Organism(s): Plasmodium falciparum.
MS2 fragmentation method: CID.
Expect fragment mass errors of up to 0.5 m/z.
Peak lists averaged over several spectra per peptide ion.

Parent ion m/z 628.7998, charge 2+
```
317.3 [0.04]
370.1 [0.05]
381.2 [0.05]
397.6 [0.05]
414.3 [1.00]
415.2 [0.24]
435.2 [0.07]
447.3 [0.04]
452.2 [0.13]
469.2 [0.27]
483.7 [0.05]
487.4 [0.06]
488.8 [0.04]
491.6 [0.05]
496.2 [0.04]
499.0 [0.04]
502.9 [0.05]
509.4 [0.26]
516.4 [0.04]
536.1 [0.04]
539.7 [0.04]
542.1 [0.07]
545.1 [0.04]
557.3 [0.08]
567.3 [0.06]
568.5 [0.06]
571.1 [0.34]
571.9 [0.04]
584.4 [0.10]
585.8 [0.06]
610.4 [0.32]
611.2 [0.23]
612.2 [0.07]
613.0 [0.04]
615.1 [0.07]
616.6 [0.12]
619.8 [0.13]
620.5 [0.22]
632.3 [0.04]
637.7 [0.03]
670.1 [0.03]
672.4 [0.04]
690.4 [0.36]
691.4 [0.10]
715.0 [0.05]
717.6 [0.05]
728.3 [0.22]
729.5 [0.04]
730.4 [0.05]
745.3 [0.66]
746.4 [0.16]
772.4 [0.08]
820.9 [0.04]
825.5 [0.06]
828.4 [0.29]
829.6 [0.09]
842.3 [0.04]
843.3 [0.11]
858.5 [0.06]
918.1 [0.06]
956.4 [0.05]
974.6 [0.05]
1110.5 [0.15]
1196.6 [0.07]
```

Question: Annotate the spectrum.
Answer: 317.3 = y3+, 370.1 = b4-H3PO4+, 414.3 = y4+, 415.2 = y4+ iso1, 469.2 = b5-H3PO4+, 509.4 = y5-H2O+, 567.3 = b5+, 584.4 = y10-H2O++, 619.8 = parent-H2O++, 632.3 = b6-H3PO4+, 672.4 = y6-H2O+, 690.4 = y6+, 691.4 = y6+ iso1, 730.4 = b6+, 745.3 = b7-H3PO4+, 746.4 = b7-H3PO4+ iso1, 772.4 = y7-NH3+, 842.3 = b8-H3PO4+, 843.3 = b7+, 858.5 = y8-H3PO4+, 956.4 = y8+, 1110.5 = b10+

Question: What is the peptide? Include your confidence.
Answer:
#1 ANDS(+79.97)VYLPGIK (prob. 0.99)